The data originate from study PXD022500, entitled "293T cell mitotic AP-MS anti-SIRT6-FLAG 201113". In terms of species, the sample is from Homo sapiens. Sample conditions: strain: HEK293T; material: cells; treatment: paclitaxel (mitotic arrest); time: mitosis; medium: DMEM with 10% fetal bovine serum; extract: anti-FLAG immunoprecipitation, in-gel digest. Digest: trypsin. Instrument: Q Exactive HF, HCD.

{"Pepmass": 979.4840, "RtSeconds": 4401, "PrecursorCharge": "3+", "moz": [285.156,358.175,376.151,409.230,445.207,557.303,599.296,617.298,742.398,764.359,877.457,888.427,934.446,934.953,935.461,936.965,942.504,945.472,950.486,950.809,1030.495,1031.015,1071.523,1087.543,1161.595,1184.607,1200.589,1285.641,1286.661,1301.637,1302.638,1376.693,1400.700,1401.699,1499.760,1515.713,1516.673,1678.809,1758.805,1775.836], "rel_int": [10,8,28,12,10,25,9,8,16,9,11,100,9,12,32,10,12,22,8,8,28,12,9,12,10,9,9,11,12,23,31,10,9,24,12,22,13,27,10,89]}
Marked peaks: none made
Likeliest peptide: no reliable match
Neutral mass: 2935.430 Da